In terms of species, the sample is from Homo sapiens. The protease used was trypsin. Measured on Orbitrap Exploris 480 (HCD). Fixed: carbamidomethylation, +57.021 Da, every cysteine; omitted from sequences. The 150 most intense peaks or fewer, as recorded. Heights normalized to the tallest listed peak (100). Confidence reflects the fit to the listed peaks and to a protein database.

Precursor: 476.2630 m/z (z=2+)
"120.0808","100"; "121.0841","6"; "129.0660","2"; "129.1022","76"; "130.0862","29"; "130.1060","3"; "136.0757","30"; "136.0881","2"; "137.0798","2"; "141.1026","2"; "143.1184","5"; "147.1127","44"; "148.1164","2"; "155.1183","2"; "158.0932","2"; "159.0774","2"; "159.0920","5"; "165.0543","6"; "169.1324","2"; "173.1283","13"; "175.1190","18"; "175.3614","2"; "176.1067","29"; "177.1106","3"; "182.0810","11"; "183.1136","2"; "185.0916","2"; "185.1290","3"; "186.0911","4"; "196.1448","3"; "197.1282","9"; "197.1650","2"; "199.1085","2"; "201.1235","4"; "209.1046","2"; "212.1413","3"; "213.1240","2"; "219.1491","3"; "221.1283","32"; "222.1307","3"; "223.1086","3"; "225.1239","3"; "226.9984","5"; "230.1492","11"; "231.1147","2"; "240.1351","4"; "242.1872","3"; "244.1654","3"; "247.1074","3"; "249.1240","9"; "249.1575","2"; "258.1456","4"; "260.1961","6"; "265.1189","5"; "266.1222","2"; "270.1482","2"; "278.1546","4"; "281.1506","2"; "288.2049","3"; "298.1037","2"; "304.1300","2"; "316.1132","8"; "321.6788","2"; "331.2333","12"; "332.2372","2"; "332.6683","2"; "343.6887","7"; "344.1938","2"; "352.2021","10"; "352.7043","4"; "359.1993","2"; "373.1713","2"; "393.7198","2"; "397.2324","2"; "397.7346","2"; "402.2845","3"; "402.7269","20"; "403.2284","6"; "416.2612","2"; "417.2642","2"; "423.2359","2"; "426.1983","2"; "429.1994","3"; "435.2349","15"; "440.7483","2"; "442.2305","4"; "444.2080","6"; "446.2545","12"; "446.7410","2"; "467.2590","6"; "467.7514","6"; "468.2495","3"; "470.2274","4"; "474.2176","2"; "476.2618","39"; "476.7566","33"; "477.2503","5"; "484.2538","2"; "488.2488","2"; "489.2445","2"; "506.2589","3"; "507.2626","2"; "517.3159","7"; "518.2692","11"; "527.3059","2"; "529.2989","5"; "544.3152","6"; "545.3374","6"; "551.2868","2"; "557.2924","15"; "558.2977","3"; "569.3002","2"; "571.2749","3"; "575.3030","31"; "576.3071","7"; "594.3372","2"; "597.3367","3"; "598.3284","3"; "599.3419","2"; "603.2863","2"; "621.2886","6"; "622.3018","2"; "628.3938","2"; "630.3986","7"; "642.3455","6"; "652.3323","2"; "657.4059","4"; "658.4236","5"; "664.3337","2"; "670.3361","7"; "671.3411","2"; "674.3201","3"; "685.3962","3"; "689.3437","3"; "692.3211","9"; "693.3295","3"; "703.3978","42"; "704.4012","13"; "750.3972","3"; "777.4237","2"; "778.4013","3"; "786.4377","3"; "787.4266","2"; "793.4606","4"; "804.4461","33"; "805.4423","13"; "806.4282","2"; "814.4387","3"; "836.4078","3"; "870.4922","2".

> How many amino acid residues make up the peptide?
A total of 8 residues.

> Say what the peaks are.
147.1127 y1 +K; 260.1961 y2 +L; 331.2333 y3 +A; 575.3030 y5 +ED; 703.3978 y6 +K; 352.2021 y6^2; 804.4461 y7 +T; 402.7269 y7^2; 249.1240 b2 +FT; 506.2589 b4 +KE; 621.2886 b5 +D; 692.3211 b6 +A; 129.1022 y1-H2O; 130.0862 y1-NH3; 242.1872 y2-H2O; 557.2924 y5-H2O; 343.6887 y6-NH3^2; 786.4377 y7-H2O; 787.4266 y7-NH3; 393.7198 y7-H2O^2; 231.1147 b2-H2O; 488.2488 b4-H2O; 674.3201 b6-H2O; 221.1283 a2; 664.3337 a6; 467.2590 parent-H2O^2; 467.7514 parent-NH3^2; 476.2618 parent^2; 185.1290 int AL; 212.1413 int TK-H2O; 230.1492 int TK; 240.1351 int KE-H2O; 258.1456 int KE; 298.1037 int EDA-H2O; 316.1132 int EDA; 373.1713 int KED; 429.1994 int EDAL; 444.2080 int KEDA; 474.2176 int TKED; 120.0808 Imm-F; 121.0841 Imm-F isotope; 130.1060 y1-H2O isotope; 148.1164 y1 isotope; 222.1307 a2 isotope; 332.2372 y3 isotope; 344.1938 y6-NH3^2 isotope; 352.7043 y6^2 isotope; 403.2284 y7^2 isotope; 468.2495 parent-NH3^2 isotope; 507.2626 b4 isotope; 558.2977 y5-H2O isotope; 576.3071 y5 isotope; 693.3295 b6 isotope; 704.4012 y6 isotope; 805.4423 y7 isotope

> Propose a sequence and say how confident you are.
- FTKEDALK - 99%